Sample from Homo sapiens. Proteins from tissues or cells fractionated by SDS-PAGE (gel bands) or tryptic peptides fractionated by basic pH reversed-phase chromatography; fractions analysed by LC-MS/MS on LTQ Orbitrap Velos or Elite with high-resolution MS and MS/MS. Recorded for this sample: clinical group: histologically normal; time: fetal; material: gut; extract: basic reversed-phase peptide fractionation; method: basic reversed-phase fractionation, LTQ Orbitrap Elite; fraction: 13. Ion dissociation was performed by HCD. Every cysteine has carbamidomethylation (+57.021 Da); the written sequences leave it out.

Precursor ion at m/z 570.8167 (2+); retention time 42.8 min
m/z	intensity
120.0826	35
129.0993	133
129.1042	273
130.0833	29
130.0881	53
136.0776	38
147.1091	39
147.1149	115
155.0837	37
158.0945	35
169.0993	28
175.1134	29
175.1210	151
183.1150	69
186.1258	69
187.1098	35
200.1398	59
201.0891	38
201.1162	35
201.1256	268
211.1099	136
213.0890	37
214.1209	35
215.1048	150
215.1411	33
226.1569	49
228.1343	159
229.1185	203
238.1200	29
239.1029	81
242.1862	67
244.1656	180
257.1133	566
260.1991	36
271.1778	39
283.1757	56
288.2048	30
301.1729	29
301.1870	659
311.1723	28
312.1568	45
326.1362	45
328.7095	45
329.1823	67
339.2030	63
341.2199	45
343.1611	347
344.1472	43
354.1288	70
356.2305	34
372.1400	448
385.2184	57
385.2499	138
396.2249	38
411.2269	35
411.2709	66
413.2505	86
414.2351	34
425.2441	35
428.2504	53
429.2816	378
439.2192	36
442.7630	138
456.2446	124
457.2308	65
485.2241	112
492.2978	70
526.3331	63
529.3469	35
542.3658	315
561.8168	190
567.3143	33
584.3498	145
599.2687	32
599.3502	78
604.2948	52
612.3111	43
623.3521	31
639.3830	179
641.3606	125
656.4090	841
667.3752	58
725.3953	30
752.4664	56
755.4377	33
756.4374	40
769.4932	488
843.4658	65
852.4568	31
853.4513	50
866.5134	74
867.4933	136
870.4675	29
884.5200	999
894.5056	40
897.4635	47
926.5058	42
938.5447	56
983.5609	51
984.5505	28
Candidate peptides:
#1 [Acetyl]-DVDLNLKGPK 99%
Share of listed intensity explained: 70%
Bonds covered: 9 of 9
From protein: Neuroblast differentiation-associated protein AHNAK (AHNAK, Q09666)
Measured neutral mass: 1139.619 Da
Residues whose order the peaks leave open: none
Fragment matches: 147.1149 y1 +K; 244.1656 y2 +P; 301.1870 y3 +G; 429.2816 y4 +K; 542.3658 y5 +L; 656.4090 y6 +N; 328.7095 y6++; 769.4932 y7 +L; 385.2499 y7++; 884.5200 y8 +D; 442.7630 y8++; 492.2978 y9++ +V; 257.1133 b2 +[Acetyl]-DV; 372.1400 b3 +D; 485.2241 b4 +L; 599.2687 b5 +N; 897.4635 b8 +LKG; 130.0881 y1-NH3; 226.1569 y2-H2O; 283.1757 y3-H2O; 411.2709 y4-H2O; 639.3830 y6-NH3; 752.4664 y7-NH3; 866.5134 y8-H2O; 867.4933 y8-NH3; 239.1029 b2-H2O; 354.1288 b3-H2O; 229.1185 a2; 344.1472 a3; 457.2308 a4; 561.8168 prec-H2O++; 187.1098 VD-CO internal; 200.1398 LN-CO internal; 215.1048 VD internal; 228.1343 LN internal; 242.1862 LK internal; 341.2199 LNL internal; 343.1611 DLN internal; 356.2305 NLK internal; 413.2505 NLKG internal; 456.2446 DLNL internal